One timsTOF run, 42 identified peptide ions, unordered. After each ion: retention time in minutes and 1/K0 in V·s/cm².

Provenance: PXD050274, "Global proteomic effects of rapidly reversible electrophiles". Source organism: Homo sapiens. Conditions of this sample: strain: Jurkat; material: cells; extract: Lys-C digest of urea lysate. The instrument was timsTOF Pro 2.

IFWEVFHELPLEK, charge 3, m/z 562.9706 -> 1/K0 0.900, RT 45.2 min
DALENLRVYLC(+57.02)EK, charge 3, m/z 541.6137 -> 1/K0 0.806, RT 39.6 min
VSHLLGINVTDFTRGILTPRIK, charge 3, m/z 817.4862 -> 1/K0 1.077, RT 41.4 min
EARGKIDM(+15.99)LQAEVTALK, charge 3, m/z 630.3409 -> 1/K0 0.863, RT 40.4 min
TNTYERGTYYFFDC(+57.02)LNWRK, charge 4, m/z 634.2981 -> 1/K0 0.886, RT 38.1 min
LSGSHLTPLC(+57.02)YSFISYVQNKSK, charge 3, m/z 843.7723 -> 1/K0 1.086, RT 37.6 min
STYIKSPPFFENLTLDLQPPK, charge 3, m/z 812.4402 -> 1/K0 1.068, RT 44.7 min
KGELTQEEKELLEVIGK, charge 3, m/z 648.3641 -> 1/K0 0.886, RT 38.3 min
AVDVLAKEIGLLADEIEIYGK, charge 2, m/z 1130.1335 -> 1/K0 1.266, RT 55.0 min
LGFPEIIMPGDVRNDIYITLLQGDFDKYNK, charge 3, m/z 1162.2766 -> 1/K0 1.256, RT 51.3 min
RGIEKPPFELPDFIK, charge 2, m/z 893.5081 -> 1/K0 1.118, RT 38.1 min
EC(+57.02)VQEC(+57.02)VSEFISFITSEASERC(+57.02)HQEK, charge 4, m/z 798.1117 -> 1/K0 0.973, RT 50.3 min
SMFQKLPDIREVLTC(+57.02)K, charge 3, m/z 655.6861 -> 1/K0 0.908, RT 38.5 min
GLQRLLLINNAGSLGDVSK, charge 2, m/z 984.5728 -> 1/K0 1.189, RT 36.8 min
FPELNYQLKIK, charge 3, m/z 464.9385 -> 1/K0 0.773, RT 39.8 min
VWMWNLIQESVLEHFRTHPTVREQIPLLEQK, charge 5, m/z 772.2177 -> 1/K0 1.011, RT 47.8 min
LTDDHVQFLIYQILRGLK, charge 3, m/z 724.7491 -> 1/K0 0.974, RT 51.5 min
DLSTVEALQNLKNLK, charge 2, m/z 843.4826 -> 1/K0 1.172, RT 38.1 min
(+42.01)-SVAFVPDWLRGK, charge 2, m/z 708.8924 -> 1/K0 1.050, RT 45.3 min
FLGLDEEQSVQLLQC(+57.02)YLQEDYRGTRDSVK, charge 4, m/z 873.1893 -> 1/K0 1.035, RT 45.8 min
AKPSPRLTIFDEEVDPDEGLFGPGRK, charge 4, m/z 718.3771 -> 1/K0 0.933, RT 35.9 min
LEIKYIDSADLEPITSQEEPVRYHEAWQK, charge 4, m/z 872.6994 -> 1/K0 1.059, RT 35.6 min
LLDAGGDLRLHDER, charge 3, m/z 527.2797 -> 1/K0 0.784, RT 34.8 min
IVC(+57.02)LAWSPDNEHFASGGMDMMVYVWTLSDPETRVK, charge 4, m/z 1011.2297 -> 1/K0 1.125, RT 51.5 min
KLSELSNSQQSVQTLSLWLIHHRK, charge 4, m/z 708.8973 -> 1/K0 0.952, RT 35.1 min
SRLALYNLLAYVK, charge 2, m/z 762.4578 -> 1/K0 1.082, RT 43.9 min
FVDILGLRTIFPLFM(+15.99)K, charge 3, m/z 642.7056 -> 1/K0 0.841, RT 52.9 min
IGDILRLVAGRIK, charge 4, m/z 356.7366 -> 1/K0 0.714, RT 37.2 min
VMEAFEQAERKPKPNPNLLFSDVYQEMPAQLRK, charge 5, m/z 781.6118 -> 1/K0 1.034, RT 38.3 min
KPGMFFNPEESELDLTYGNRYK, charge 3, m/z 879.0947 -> 1/K0 1.116, RT 35.6 min
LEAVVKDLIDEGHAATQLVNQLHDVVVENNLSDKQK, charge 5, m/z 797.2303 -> 1/K0 1.037, RT 48.0 min
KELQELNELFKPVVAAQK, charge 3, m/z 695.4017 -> 1/K0 0.958, RT 35.3 min
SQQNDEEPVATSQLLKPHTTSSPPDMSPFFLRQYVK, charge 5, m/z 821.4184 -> 1/K0 1.087, RT 38.2 min
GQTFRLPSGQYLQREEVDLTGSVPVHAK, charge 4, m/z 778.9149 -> 1/K0 1.027, RT 35.0 min
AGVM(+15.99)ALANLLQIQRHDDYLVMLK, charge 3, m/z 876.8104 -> 1/K0 1.085, RT 44.2 min
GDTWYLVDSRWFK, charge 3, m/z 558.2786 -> 1/K0 0.825, RT 41.4 min
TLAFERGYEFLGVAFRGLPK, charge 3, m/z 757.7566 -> 1/K0 1.034, RT 44.4 min
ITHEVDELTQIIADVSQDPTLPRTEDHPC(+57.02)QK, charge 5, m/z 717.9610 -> 1/K0 0.962, RT 41.9 min
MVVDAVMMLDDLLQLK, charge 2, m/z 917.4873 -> 1/K0 1.154, RT 56.7 min
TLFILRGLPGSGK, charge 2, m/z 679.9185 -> 1/K0 0.995, RT 37.3 min
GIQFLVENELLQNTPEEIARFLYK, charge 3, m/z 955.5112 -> 1/K0 1.092, RT 54.9 min
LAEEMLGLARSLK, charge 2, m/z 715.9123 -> 1/K0 1.058, RT 36.0 min